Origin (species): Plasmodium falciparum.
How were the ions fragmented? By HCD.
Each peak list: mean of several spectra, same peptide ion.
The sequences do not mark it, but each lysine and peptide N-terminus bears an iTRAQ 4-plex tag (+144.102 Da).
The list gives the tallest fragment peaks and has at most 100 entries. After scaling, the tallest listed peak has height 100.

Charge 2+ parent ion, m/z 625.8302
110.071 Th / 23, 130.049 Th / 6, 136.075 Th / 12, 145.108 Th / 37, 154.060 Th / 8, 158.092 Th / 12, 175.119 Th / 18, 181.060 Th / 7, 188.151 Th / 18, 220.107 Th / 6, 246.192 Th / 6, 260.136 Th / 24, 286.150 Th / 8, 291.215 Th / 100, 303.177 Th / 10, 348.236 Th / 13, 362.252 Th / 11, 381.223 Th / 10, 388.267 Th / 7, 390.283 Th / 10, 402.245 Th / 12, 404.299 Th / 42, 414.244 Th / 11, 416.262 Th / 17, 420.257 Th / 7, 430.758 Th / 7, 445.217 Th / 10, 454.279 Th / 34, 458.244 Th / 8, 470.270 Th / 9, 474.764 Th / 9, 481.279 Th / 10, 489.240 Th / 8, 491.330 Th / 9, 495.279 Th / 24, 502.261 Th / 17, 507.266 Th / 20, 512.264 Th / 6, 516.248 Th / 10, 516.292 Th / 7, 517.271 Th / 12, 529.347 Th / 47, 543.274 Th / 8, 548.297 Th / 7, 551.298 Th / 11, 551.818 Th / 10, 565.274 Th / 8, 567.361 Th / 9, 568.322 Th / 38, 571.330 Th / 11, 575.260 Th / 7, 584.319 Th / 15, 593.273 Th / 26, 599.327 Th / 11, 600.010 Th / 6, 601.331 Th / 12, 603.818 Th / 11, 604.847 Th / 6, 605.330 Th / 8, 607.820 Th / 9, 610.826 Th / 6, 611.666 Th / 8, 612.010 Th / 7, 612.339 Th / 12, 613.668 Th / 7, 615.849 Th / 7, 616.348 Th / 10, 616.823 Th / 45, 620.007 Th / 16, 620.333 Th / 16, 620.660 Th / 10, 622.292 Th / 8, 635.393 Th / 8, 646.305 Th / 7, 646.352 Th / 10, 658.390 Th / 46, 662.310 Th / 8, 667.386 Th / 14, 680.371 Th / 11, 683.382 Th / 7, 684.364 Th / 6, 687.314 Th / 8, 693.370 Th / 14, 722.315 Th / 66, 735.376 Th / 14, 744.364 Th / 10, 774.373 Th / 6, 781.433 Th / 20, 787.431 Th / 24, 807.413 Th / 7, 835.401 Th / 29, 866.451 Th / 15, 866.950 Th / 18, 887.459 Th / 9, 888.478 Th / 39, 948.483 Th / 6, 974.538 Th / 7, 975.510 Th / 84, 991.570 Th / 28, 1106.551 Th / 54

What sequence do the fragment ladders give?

For the precursor at m/z 625.8302 in charge state 2+, the neutral mass is 1249.646 Da.

The y ions, taken from the C-terminus, build up from water plus a proton (19.018):
y1 175.119: +156.101 = R
y2 303.177: +128.058 = Q
y3 416.262: +113.085 = L/I
y4 529.347: +113.085 = L/I
y5 658.390: +129.043 = E
y6 787.431: +129.041 = E
y7 888.478: +101.047 = T
y8 975.510: +87.032 = S
Subtract the last y ion from the whole peptide (MH+): 275.14 = M with the terminal +144.10

Here is the b series, read from the N-terminus and starting from a proton (1.007):
b 593.273: +592.266 = a gap of unknown composition
b 722.315: +129.042 = E
b 835.401: +113.086 = L/I
b 948.483: +113.082 = L/I
Difference between MH+ less water and the last b ion: 284.16 = a gap that may be Q + R (this step gives no order)

The match is MSTEEIIQR (calculated mass 1249.646 Da). The steps do not tell L from I, so the letters chosen there are not shown by the ladders.

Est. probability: 99%
Ions assigned: cleaved tag at 145.108; y1-NH3 at 158.092; y1 at 175.119; y2-NH3 at 286.150; y2 at 303.177; y3 at 416.262; y4 at 529.347; a4 at 565.274; b4-H2O at 575.260; b4 at 593.273; precursor-H2O++ at 616.823; y5 at 658.390; b5 at 722.315; y6 at 787.431; a6 at 807.413; b6 at 835.401; y7 at 888.478; b7 at 948.483; y8 at 975.510